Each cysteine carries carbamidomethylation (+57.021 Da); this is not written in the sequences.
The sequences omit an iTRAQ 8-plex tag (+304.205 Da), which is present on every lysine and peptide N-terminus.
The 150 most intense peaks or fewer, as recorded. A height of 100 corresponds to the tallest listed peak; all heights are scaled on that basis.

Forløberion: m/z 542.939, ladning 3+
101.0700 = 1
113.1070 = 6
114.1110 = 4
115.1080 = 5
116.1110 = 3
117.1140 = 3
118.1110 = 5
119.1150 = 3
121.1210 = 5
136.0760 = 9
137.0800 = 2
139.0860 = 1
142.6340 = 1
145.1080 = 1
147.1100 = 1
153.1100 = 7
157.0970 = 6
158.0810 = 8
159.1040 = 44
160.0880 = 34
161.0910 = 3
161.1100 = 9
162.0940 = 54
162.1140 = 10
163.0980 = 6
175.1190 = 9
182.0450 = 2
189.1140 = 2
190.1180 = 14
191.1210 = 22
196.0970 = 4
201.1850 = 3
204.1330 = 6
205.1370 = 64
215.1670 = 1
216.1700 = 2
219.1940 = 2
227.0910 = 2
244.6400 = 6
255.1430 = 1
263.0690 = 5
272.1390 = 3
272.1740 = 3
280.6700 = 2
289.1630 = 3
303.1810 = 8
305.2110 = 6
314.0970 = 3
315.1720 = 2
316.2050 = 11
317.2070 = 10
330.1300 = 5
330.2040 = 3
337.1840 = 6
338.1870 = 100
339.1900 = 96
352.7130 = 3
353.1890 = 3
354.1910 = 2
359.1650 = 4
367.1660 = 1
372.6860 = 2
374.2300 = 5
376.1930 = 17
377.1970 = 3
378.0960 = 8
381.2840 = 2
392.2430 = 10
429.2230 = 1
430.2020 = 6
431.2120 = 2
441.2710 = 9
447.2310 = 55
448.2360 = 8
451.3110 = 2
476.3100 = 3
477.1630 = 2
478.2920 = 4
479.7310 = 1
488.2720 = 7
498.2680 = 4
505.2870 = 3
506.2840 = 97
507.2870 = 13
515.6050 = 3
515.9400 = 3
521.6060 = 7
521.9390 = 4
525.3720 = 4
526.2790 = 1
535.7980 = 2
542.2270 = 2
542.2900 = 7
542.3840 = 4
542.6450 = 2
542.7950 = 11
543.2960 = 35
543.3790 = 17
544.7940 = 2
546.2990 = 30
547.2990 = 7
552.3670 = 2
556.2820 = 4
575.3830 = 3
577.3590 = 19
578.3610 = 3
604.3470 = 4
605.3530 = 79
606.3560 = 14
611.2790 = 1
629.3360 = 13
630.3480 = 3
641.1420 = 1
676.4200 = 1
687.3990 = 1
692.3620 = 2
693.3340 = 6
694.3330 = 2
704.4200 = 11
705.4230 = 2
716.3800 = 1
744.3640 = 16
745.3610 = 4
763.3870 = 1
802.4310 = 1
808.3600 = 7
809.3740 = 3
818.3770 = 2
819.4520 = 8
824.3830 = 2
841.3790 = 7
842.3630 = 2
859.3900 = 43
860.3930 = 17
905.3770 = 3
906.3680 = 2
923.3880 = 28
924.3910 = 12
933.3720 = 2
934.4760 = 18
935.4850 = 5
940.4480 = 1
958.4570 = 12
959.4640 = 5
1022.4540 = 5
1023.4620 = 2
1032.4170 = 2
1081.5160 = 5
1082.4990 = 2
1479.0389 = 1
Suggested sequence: SNVVDDM(+15.99)VASNR
Match probability: 0.99
Modified residues: oxidation on M7; Molecular formula: C58[13C]7H111N20[15N]O25S; Explained intensity: 48%; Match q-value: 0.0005; Source protein: inositol-3-phosphate synthase (PHATRDRAFT_45120, B7FWI9); Residues: 358-369; Taxon: Phaeodactylum tricornutum; Observed mass: 1625.795 Da; Residues the ladder does not order: none
Peak identities: 175.1190 y1 +R, 289.1630 y2 +N, 376.1930 y3 +S, 447.2310 y4 +A, 546.2990 y5 +V, 693.3340 y6 +M(+15.99), 808.3600 y7 +D, 923.3880 y8 +D, 1022.4540 y9 +V, 392.2430 b1 +S, 506.2840 b2 +N, 605.3530 b3 +V, 704.4200 b4 +V, 819.4520 b5 +D, 934.4760 b6 +D, 1081.5160 b7 +M(+15.99), 272.1390 y2-NH3, 359.1650 y3-NH3, 429.2230 y4-H2O, 430.2020 y4-NH3, 629.3360 y6-CH4SO, 744.3640 y7-CH4SO, 859.3900 y8-CH4SO, 905.3770 y8-H2O, 906.3680 y8-NH3, 958.4570 y9-CH4SO, 488.2720 b2-H2O, 687.3990 b4-NH3, 802.4310 b5-NH3, 478.2920 a2, 577.3590 a3, 521.6060 parent-CH4SO(3+), 263.0690 internal DM(+15.99), 330.1300 internal VDD, 378.0960 internal DDM(+15.99), 477.1630 internal VDDM(+15.99), 305.2110 tag ion, 113.1070 reporter, 114.1110 reporter, 115.1080 reporter, 116.1110 reporter, 117.1140 reporter, 118.1110 reporter, 119.1150 reporter, 121.1210 reporter, 377.1970 y3+i, 448.2360 y4+i, 507.2870 b2+i, 521.9390 parent-CH4SO(3+)+i, 547.2990 y5+i, 578.3610 a3+i, 606.3560 b3+i, 694.3330 y6+i, 705.4230 b4+i, 745.3610 y7-CH4SO+i, 860.3930 y8-CH4SO+i, 924.3910 y8+i, 935.4850 b6+i, 959.4640 y9-CH4SO+i, 1023.4620 y9+i

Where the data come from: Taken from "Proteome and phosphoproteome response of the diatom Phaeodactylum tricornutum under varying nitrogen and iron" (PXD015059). The sample comes from Phaeodactylum tricornutum. Protein cleavage by trypsin. The mass spectrometer used for acquisition was LTQ Orbitrap Velos.